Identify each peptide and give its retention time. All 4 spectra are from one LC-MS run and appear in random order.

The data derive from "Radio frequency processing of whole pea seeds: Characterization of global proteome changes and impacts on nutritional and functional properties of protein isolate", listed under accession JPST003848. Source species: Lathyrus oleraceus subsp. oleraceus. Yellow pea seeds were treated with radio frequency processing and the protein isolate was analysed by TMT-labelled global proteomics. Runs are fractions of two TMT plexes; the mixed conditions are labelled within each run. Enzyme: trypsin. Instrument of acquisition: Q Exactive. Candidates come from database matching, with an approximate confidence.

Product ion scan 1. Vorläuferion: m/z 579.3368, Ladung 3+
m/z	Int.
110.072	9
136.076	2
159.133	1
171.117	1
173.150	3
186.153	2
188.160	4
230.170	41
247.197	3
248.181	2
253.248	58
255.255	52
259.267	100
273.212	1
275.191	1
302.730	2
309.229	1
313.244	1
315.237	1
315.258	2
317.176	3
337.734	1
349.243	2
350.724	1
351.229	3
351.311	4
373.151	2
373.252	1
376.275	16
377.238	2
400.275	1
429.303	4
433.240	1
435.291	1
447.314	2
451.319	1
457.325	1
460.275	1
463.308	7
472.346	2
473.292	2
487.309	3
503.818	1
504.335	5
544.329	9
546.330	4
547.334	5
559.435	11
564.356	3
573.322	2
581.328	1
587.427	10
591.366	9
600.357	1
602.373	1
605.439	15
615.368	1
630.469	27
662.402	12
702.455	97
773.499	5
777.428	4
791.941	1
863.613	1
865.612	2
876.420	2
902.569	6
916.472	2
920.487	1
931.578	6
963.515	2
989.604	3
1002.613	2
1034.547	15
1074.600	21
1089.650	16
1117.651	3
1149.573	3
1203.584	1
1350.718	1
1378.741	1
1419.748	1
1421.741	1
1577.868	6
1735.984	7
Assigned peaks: y1 +K(+229.16) = 376.28, y2 +Q = 504.34, y3 +S = 591.37, y4 +A = 662.40, y5 +D = 777.43, y6 +W = 963.52, y7 +A = 1034.55, y8 +N(+0.98) = 1149.57, b1 +(+229.16)-K(+229.16) = 587.43, b2 +N(+0.98) = 702.46, b3 +A = 773.50, b5 +WD = 1074.60, b6++ +A = 573.32, y2-NH3 = 487.31, a1 = 559.44, precursor = 1735.98, internal N(+0.98)AW = 373.15, intact tag = 230.17
Leading candidate: (+229.16)-K(+229.16)N(+0.98)AWDASQK(+229.16) 99%
Elution time: 37.3 minutes

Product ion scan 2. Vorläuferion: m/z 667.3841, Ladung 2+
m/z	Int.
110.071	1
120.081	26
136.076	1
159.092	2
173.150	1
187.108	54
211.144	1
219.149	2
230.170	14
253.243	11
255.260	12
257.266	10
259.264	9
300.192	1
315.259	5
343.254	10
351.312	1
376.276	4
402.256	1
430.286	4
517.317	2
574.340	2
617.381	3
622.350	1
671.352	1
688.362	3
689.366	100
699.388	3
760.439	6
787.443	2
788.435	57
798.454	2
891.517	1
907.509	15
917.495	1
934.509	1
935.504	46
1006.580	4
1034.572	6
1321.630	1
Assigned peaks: y2 +PA = 187.11, y3 +I = 300.19, b1 +(+229.16)-L = 343.25, b2 +S = 430.29, b3 +S = 517.32, b4 +G = 574.34, b5 +D = 689.37, b6 +V = 788.44, b7 +F = 935.50, b8 +V = 1034.57, b5-H2O = 671.35, b7-H2O = 917.50, a1 = 315.26, a6 = 760.44, a7 = 907.51, a8 = 1006.58, internal IP = 211.14, imm. F = 120.08, intact tag = 230.17
Leading candidate: (+229.16)-LSSGDVFVIPA 99%
Elution time: 81.2 minutes

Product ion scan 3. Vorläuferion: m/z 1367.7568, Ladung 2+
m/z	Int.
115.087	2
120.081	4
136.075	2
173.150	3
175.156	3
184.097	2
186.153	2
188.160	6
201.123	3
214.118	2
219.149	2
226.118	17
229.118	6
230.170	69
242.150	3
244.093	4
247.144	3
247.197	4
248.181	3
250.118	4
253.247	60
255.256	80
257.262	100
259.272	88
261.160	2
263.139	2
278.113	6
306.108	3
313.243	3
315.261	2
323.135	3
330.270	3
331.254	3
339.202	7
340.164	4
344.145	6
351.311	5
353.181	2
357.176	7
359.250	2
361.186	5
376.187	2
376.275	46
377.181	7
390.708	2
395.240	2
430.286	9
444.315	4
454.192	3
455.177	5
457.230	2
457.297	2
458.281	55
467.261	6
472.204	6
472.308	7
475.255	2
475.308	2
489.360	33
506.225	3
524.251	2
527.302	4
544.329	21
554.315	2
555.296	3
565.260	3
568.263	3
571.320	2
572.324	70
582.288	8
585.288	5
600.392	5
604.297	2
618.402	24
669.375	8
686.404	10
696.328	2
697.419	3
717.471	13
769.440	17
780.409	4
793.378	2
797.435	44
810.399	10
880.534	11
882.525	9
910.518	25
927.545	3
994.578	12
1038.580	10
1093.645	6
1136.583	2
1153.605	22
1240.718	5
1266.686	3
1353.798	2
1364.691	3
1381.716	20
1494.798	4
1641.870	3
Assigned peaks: y1 +K(+229.16) = 376.28, y2 +I = 489.36, y3 +E = 618.40, y4 +V = 717.47, y5 +Y = 880.53, y6 +N = 994.58, y7 +V = 1093.65, y8 +F = 1240.72, y9 +I = 1353.80, b1 +(+229.16)-K(+100.02) = 458.28, b2 +N = 572.32, b3 +P = 669.38, b4 +Q = 797.44, b5 +L = 910.52, b6 +Q = 1038.58, b7 +D = 1153.61, b8 +L = 1266.69, b9 +D = 1381.72, b10 +I = 1494.80, b11 +F = 1641.87, y1-NH3 = 359.25, y3-H2O = 600.39, b2-H2O = 554.32, b2-NH3 = 555.30, b4-NH3 = 780.41, b7-NH3 = 1136.58, b9-NH3 = 1364.69, a1 = 430.29, a2 = 544.33, a4 = 769.44, a5 = 882.53, internal DL-CO = 201.12, internal VN = 214.12, internal FV-CO = 219.15, internal PQ = 226.12, internal DL = 229.12, internal QL = 242.15, internal QD = 244.09, internal FV = 247.14, internal NY-CO = 250.12, internal IF = 261.16, internal YV = 263.14, internal NY = 278.11, internal PQL = 339.20, internal NPQ = 340.16, internal DLD = 344.15, internal LQD = 357.18, internal FVN = 361.19, internal DIF = 376.19, internal VNY = 377.18, internal DLDI = 457.23, internal PQLQ = 467.26, internal QDLD = 472.20, internal DIFV = 475.26, internal NYVE = 506.23, internal FVNY = 524.25, internal PQLQD = 582.29, imm. F = 120.08, imm. Y = 136.08, intact tag = 230.17
Leading candidate: (+229.16)-K(+100.02)NPQLQDLDIFVNYVEIK(+229.16) 90%
Elution time: 90.4 minutes

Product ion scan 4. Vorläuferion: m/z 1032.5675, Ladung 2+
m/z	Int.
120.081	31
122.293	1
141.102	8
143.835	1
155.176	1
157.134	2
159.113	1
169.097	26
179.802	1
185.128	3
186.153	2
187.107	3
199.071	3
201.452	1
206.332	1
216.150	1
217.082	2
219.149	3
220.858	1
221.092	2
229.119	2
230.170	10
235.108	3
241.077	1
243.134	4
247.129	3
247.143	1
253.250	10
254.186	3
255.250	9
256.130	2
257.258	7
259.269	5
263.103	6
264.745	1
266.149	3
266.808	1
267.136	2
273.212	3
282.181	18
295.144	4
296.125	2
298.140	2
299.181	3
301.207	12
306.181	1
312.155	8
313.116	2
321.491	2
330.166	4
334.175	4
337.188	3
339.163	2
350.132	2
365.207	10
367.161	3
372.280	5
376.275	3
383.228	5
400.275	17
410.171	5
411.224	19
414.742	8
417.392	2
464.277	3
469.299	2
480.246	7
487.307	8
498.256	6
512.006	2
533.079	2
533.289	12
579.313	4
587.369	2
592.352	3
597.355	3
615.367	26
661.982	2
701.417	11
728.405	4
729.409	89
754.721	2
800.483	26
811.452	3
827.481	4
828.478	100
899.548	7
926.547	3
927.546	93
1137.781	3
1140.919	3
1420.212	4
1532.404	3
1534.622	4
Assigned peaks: y2 +DL = 247.13, b1 +(+229.16)-A = 301.21, b2 +V = 400.28, b3 +S = 487.31, b4 +Q = 615.37, b5 +N = 729.41, b6 +V = 828.48, b7 +V = 927.55, y2-H2O = 229.12, b3-H2O = 469.30, b4-H2O = 597.36, b6-NH3 = 811.45, a1 = 273.21, a2 = 372.28, a4 = 587.37, a5 = 701.42, a6 = 800.48, a7 = 899.55, internal PA-CO = 141.10, internal AL-CO = 157.13, internal VS-CO = 159.11, internal PA = 169.10, internal AL = 185.13, internal VS = 187.11, internal ES-H2O = 199.07, internal ES = 217.08, internal VF-CO = 219.15, internal FD-CO = 235.11, internal LE = 243.13, internal VF = 247.14, internal FD = 263.10, internal PAL = 282.18, internal FF = 295.14, internal LES-H2O = 312.16, internal LES = 330.17, internal SVF = 334.18, internal FFD = 410.17, internal PALE = 411.22, internal PALES = 498.26, imm. F = 120.08, intact tag = 230.17
Leading candidate: (+229.16)-AVSQNVVPALESVFFDL 99%
Elution time: 109.7 minutes